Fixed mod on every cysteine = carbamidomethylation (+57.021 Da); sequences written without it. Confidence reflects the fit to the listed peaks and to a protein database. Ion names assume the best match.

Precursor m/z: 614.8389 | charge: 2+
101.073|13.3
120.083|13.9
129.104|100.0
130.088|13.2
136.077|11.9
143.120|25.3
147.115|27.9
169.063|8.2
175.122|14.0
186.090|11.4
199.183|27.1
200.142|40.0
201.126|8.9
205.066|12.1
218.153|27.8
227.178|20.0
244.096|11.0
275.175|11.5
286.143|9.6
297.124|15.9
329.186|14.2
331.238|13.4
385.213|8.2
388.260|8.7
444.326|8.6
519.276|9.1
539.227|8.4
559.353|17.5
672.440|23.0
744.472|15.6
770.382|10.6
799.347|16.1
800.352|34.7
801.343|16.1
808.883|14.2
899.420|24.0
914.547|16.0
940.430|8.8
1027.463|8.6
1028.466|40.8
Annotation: 147.115 y1 +K; 218.153 y2 +A; 331.238 y3 +L; 444.326 y4 +L; 559.353 y5 +D; 672.440 y6 +L; 914.547 y8 +NQ; 129.104 y1-H2O; 130.088 y1-NH3; 200.142 y2-H2O; 201.126 y2-NH3; 169.063 b2-H2O; 297.124 b3-H2O; 539.227 b5-H2O; 101.073 immonium Q
Putative peptide: EGQNQLDLLAK
Confidence in the match: 0.99
Molecular formula: C52H89N15O19; Theoretical neutral mass: 1227.6459 Da; Precursor mass error: +14.1 ppm; Share of listed intensity explained: 46%; Backbone bonds with an ion: 7 of 10; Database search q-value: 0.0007; Source protein: AI-2E family transporter (RAK27_10045, A0AAW9K5R2); Position in protein: 114-124

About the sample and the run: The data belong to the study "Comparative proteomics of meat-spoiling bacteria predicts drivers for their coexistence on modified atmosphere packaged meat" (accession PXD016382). Sample conditions: material: bacterial cells; medium: meat simulation medium; time: exponential growth phase. The protease here was trypsin. The fragmentation method was HCD, and the measurements were made on Q Exactive HF-X.